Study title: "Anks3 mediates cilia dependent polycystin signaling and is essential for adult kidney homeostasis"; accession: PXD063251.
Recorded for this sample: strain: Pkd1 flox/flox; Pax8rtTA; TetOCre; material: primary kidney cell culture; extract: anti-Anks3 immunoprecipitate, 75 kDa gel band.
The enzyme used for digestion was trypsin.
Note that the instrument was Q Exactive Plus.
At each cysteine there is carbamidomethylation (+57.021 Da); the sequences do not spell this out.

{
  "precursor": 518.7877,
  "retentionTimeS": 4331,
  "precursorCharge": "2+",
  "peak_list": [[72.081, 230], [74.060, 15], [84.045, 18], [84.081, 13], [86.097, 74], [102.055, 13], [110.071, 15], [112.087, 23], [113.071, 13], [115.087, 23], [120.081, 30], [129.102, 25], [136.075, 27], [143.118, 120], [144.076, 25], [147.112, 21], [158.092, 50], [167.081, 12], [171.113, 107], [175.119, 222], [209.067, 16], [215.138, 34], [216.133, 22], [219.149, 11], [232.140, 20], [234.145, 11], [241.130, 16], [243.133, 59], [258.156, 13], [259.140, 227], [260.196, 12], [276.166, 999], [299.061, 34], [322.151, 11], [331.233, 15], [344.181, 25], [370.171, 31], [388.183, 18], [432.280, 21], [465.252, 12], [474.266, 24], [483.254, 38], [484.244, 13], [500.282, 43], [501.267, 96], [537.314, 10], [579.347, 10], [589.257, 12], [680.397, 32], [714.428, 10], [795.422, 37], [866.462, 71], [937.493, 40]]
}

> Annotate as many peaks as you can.
* 147.112 = y1 +K
* 260.196 = y2 +L
* 331.233 = y3 +A
* 432.280 = y4 +T
* 579.347 = y5 +F
* 680.397 = y6 +T
* 795.422 = y7 +D
* 866.462 = y8 +A
* 937.493 = y9 +A
* 171.113 = b2 +VA
* 129.102 = y1-H2O
* 143.118 = a2
* 72.081 = immonium V
* 74.060 = immonium T
* 84.081 = immonium K-NH3
* 86.097 = immonium L/I
* 120.081 = immonium F

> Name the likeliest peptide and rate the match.
VAADTFTALK
Estimated confidence: 0.99

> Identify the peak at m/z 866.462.
m/z 866.462 is y8: the last 8 residues (ADTFTALK), charge 1+.

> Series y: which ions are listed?
y1, y2, y3, y4, y5, y6, y7, y8 and y9.

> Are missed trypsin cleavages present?
No missed cleavages.